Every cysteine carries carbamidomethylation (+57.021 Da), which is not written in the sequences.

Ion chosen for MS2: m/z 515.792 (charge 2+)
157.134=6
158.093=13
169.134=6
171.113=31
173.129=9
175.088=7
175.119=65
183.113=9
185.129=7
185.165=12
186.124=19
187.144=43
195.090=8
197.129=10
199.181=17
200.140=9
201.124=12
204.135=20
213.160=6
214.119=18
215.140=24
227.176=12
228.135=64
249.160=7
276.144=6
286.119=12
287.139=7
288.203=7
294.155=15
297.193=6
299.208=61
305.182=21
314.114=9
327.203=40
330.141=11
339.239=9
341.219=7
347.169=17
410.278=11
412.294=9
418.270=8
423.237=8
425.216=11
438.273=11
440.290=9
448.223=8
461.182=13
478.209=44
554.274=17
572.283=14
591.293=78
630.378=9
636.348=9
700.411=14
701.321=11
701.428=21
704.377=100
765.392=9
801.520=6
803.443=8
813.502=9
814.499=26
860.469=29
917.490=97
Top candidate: IGGVIIMGDR
Estimated probability: 99%
Other candidates: none
Calculated monoisotopic mass: 1029.5641 Da; Matched intensity: 61%; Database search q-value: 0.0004; Precursor neutral mass: 1029.569 Da; Residues the ladder does not order: G8-D9
Fragment matches: 158.093 y1-NH3 | 171.113 b2 | 175.119 y1 | 185.165 int VI-CO | 199.181 int II-CO | 200.140 a3 | 213.160 int VI | 214.119 int GGV | 227.176 int II | 228.135 b3 | 299.208 a4 | 327.203 b4 | 330.141 y3-NH3 | 347.169 y3 | 412.294 a5 | 440.290 b5 | 461.182 y4-NH3 | 478.209 y4 | 591.293 y5 | 704.377 y6 | 803.443 y7 | 860.469 y8 | 917.490 y9

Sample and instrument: Proteins were cut into peptides with trypsin. The peptides were measured on Q Exactive.